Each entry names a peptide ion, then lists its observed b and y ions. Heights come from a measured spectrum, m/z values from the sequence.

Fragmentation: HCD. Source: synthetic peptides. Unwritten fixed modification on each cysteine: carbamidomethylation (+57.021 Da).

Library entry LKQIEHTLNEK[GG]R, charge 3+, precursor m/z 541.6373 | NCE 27
	175.1190;5% "y1"
	242.1863;25% "b2"
	370.2449;7% "b3"
	375.2189;10% "b6^2+"
	417.2568;10% "y2"
	425.7427;12% "b7^2+"
	482.2847;4% "b8^2+"
	506.2701;13% "y7^2+"
	546.2994;5% "y3"
	570.7914;9% "y8^2+"
	627.3335;24% "y9^2+"
	660.3423;22% "y4"
	691.3628;100% "y10^2+"
	755.4102;27% "y11^2+"
	773.4265;14% "y5"
	874.4741;15% "y6"

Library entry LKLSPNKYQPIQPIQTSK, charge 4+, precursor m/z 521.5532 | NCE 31
	147.1128;4% "y1"
	234.1448;3% "y2"
	242.1863;13% "b2"
	270.1812;3% "b5^2+"
	335.1925;9% "y3"
	337.1976;22% "y6^2+"
	355.2704;5% "b3"
	358.2098;5% "b9^3+"
	390.5608;4% "b10^3+"
	442.3024;9% "b4"
	463.2511;22% "y4"
	472.7818;1% "b8^2+"
	506.2953;1% "y9^2+"
	536.8111;56% "b9^2+"
	539.3552;1% "b5"
	576.3351;11% "y5"
	585.3375;22% "b10^2+"
	641.8795;20% "b11^2+"
	653.3981;1% "b6"
	673.3879;100% "y6"
	705.9088;7% "b12^2+"
	781.4930;2% "b7"
	801.4465;8% "y7"
	1072.6150;5% "b9"

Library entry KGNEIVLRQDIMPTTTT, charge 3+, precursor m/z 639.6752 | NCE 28
	120.0655;34% "y1"
	221.1132;24% "y2"
	322.1609;2% "y3"
	429.2092;2% "b4"
	455.7771;1% "b8^2+"
	520.2613;12% "y5"
	542.2933;3% "b5"
	577.3198;16% "b10^2+"
	633.8619;30% "b11^2+"
	699.3821;100% "b12^2+"
	747.9085;5% "b13^2+"
	798.4323;31% "b14^2+"
	848.9562;26% "b15^2+"
	899.4800;9% "b16^2+"
	1397.7570;2% "b12"

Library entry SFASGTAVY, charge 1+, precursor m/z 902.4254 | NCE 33
	182.0812;11% "y1"
	235.1077;79% "b2"
	281.1496;26% "y2"
	306.1448;100% "b3"
	393.1768;33% "b4"
	450.1983;14% "b5"
	551.2460;32% "b6"
	622.2831;51% "b7"
	721.3515;19% "b8"

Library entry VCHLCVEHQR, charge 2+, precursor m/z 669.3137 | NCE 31
	175.1190;11% "y1"
	260.1064;8% "b2"
	303.1775;8% "y2"
	397.1653;42% "b3"
	440.2365;16% "y3"
	510.2493;13% "b4"
	539.7642;100% "y8^2+"
	569.2791;18% "y4"
	619.7795;61% "y9^2+"
	668.3475;20% "y5"
	670.2800;4% "b5"
	828.3781;71% "y6"
	898.3910;8% "b7"
	941.4622;56% "y7"
	1035.4498;3% "b8"
	1078.5211;33% "y8"

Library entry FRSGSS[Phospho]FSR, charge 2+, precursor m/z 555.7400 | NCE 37
	175.1190;100% "y1"
	262.1510;29% "y2"
	304.1768;37% "b2"
	391.2088;7% "b3"
	409.2194;29% "y3"
	448.2303;11% "b4"
	535.2623;11% "b5"